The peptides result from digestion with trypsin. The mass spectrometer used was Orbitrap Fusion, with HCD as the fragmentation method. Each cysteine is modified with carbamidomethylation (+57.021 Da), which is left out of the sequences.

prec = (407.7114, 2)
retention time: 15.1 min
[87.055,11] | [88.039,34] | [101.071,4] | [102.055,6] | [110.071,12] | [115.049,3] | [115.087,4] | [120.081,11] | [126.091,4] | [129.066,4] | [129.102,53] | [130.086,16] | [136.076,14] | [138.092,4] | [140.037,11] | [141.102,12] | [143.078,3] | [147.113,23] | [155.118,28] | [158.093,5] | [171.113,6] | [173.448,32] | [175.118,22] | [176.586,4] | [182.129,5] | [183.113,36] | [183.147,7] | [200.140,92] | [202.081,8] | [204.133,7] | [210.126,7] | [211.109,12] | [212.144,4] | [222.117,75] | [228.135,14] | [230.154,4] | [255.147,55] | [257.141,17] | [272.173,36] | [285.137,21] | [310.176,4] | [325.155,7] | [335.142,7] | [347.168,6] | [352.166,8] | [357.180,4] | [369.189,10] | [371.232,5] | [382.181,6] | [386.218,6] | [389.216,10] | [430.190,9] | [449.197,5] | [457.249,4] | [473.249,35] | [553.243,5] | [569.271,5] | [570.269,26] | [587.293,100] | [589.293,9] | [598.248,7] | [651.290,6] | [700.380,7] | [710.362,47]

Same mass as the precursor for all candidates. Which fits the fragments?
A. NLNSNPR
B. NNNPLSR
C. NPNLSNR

NLNSNPR, labeled A.

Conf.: very high
Assigned peaks: 587.293 = y5, 200.140 = a2, 255.147 = y2-NH3, 272.173 = y2, 473.249 = y4, 570.269 = y5-NH3, 175.118 = y1, 228.135 = b2, 211.109 = b2-NH3, 87.055 = a1, 369.189 = y3-NH3, 202.081 = internal NS, 210.126 = b2-H2O, 700.380 = y6, 325.155 = b3-NH3, 386.218 = y3, 158.093 = y1-NH3